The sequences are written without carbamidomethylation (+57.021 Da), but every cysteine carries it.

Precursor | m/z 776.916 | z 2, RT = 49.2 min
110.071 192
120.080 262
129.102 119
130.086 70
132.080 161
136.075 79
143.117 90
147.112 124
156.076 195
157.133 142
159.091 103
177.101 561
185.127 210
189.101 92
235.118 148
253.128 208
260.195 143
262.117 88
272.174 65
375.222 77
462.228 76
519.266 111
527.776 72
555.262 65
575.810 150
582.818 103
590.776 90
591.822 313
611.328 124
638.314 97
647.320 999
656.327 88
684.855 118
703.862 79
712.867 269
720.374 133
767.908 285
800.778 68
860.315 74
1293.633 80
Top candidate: LAADFSVPLIIDIK plus a calcium ion in place of two protons (+37.947 Da), site not determined
Reliability: 40%
Interpreted peaks: 147.112 -> y1+; 260.195 -> y2+; 375.222 -> y3+; 684.855 -> y12++; 720.374 -> y13++; 185.127 -> b2+; 1293.633 -> b12+; 129.102 -> y1-H2O+; 130.086 -> y1-NH3+; 157.133 -> a2+; 767.908 -> parent-H2O++; 120.080 -> F immonium

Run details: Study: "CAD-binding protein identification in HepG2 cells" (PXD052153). The analysed material came from Homo sapiens. Conditions of this sample: strain: HepG2; material: cell lysate; genotype: stable expression of FLAG-tagged CAD; treatment: pull-down with bait FLAG-CAD; extract: anti-FLAG M2 affinity purification, on-bead tryptic digest. The enzyme used for digestion was trypsin. Precursors were fragmented using HCD; instrument: Q Exactive.